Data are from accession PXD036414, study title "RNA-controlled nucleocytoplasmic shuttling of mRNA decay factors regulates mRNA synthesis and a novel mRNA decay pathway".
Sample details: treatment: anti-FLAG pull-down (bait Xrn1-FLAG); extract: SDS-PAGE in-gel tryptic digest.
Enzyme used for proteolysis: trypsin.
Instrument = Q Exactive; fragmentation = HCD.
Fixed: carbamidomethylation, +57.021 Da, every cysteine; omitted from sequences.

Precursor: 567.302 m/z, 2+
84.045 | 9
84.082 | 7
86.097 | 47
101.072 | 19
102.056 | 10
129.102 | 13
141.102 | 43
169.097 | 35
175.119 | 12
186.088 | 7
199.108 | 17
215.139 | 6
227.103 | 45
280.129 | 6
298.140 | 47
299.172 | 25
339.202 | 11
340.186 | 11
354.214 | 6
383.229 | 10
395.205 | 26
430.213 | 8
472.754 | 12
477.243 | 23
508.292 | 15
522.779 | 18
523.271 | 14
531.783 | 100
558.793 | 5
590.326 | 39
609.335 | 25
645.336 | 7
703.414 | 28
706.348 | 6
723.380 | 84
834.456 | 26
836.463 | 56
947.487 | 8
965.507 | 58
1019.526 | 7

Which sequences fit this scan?
APEINTIGYR - very high

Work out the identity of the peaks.
84.045 is imm E-H2O | 86.097 is imm L/I | 102.056 is imm E | 141.102 is a2 | 169.097 is b2 | 175.119 is y1 | 199.108 is int PE-CO | 215.139 is int TI | 227.103 is int PE | 280.129 is b3-H2O | 298.140 is b3 | 340.186 is int PEI | 395.205 is y3 | 508.292 is y4 | 522.779 is y9-H2O 2+ | 523.271 is y9-NH3 2+ | 531.783 is y9 2+ | 558.793 is p-NH3 2+ | 609.335 is y5 | 706.348 is y6-NH3 | 723.380 is y6 | 836.463 is y7 | 947.487 is y8-H2O | 965.507 is y8
Probable co-eluting peptide: LGQMIISQSR/2 at m/z 566.81, with 299.172 is b3 | 430.213 is b4 | 477.243 is y4 | 590.326 is y5 | 703.414 is y6 | 834.456 is y7 | 1019.526 is y9